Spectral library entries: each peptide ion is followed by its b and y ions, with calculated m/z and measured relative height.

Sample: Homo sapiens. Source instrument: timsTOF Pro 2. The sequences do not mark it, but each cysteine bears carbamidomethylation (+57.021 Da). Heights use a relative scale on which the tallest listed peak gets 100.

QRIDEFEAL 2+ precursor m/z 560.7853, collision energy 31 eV
285.1670 72 b2
513.2780 30 b4
608.2926 13 y5
642.3206 100 b5
789.3890 62 b6
918.4316 65 b7
989.4687 74 b8

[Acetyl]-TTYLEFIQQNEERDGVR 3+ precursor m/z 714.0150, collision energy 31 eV
331.2088 11 y3
366.1934 54 y6(2+)
408.1765 43 b3
446.2358 9 y4
487.7361 35 y8(2+)
521.2606 36 b4
551.7654 33 y9(2+)
602.3369 30 y5
615.7947 41 y10(2+)
650.3032 9 b5
672.3367 29 y11(2+)
745.8710 47 y12(2+)
797.3716 71 b6
810.3923 50 y13(2+)
866.9343 34 y14(2+)
948.4659 100 y15(2+)

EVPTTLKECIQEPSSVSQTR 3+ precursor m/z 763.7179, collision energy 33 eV
276.1666 9 y2
382.6985 48 y7(2+)
431.2249 30 y8(2+)
449.7477 34 b8(2+)
491.2572 61 y4
495.7462 100 y9(2+)
590.3256 9 y5
641.3505 10 b6
677.3577 8 y6
764.3897 8 y7
861.4424 20 y8
982.4913 46 y17(2+)
990.4850 8 y9
1031.0177 63 y18(2+)

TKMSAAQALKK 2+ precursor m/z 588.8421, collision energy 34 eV
361.1904 77 b3
459.3289 57 y4
590.2966 42 b6
658.4246 43 y6
789.3923 100 b8
816.4938 63 y8
902.4764 37 b9
947.5342 50 y9

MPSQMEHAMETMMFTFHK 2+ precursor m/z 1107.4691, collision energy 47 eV
284.1717 11 y2
431.2401 25 y3
532.2878 15 y4
679.3562 11 y5
704.2742 100 b6
1373.6051 38 y11

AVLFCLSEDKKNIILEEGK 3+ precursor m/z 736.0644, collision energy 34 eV
284.1969 48 b3
333.1768 53 y3
431.2653 29 b4
462.2195 79 y4
522.3084 12 y9(2+)
575.3035 45 y5
582.2919 16 b10(2+)
586.3559 26 y10(2+)
591.2960 57 b5
643.8694 12 y11(2+)
646.3394 12 b11(2+)
688.3876 92 y6
703.3608 38 b12(2+)
704.3800 52 b6
708.3907 56 y12(2+)
751.9067 100 y13(2+)
759.9029 48 b13(2+)
808.4487 76 y14(2+)
816.4449 35 b14(2+)
888.4641 28 y15(2+)
915.5146 15 y8
920.4546 35 b8
961.9982 69 y16(2+)
1018.5403 53 y17(2+)
1043.6095 35 y9
1068.0745 74 y18(2+)
1171.7045 41 y10
1286.7314 57 y11
1502.8060 69 y13
1615.8901 28 y14

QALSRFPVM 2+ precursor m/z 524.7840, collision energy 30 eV
313.1870 27 b3
649.3490 32 y5
703.3886 100 b6
736.3810 65 y6
849.4651 80 y7
920.5023 60 y8

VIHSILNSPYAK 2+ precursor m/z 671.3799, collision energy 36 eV
350.2187 65 b3
437.2507 60 b4
478.2660 24 y4
550.3348 92 b5
565.2980 100 y5
679.3409 35 y6
777.4617 11 b7
792.4250 48 y7
864.4938 30 b8
905.5091 21 y8
992.5411 92 y9
1129.6000 22 y10

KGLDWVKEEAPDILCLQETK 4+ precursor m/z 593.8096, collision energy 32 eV
377.2031 100 y3
389.6918 11 y6(2+)
414.2347 40 b4
414.2423 27 b7(2+)
505.2617 53 y4
543.2849 35 b9(2+)
578.8035 55 b10(2+)
600.3140 12 b5
618.3457 91 y5
684.8433 71 b12(2+)
699.3824 12 b6
741.3854 52 b13(2+)
778.3763 43 y6
827.4774 36 b7
891.4604 47 y7
1085.5626 12 b9
1156.5997 61 b10
1216.6241 24 y10

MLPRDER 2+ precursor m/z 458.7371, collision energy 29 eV
304.1616 73 y2
342.1846 40 b3
419.1885 100 y3
498.2857 78 b4
575.2896 27 y4
613.3126 72 b5
742.3552 36 b6
785.4265 12 y6

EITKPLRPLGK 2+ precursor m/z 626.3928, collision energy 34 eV
317.2183 13 y3
570.3722 11 y5
683.4563 52 y6
780.5090 100 y7
838.5145 11 b7
908.6040 65 y8
1009.6517 31 y9